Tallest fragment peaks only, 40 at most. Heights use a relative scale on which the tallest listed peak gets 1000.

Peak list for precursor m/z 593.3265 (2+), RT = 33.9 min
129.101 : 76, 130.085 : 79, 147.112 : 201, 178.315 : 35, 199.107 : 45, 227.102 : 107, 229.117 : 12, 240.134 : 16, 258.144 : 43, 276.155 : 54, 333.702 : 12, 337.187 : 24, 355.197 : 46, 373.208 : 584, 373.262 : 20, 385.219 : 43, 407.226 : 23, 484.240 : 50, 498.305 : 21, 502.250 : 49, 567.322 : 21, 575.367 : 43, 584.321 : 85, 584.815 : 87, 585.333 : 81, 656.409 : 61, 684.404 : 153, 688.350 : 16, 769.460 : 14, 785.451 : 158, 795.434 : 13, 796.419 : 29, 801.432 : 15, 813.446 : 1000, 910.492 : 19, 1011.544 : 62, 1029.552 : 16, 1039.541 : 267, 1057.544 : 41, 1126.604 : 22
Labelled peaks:
129.101	y(1)-H2O
130.085	y(1)-NH3
147.112	y(1)
199.107	EP-CO internal
227.102	EP internal
229.117	VE internal
258.144	y(2)-H2O
276.155	y(2)
333.702	b(6)-H2O^2
355.197	y(3)-H2O
373.208	y(3)
385.219	b(3)
407.226	b(7)^2
484.240	y(4)-H2O
498.305	b(4)
502.250	y(4)
567.322	b(5)-H2O
584.321	prec-H2O^2
584.815	prec-NH3^2
585.333	b(5)
656.409	a(6)
684.404	b(6)
688.350	y(6)
785.451	a(7)
795.434	b(7)-H2O
796.419	b(7)-NH3
801.432	y(7)
813.446	b(7)
910.492	b(8)
1011.544	y(9)-H2O
1029.552	y(9)
1039.541	b(9)
Peptide: RVELSVEPEK 0.99
Chemical formula: C51H88N14O18; Bond coverage: 8 of 9; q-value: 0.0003; Measured neutral mass: 1184.638 Da; Residues the ladder does not order: V2-E3

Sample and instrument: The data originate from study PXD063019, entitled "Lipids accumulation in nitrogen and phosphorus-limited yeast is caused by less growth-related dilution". The study covers Yarrowia lipolytica and Rhodotorula toruloides. Experimental condition: strain: IFO0880; material: cells; method: label-free data-dependent acquisition, Orbitrap Fusion Lumos. Proteolysis was carried out with trypsin. Fragmented by HCD.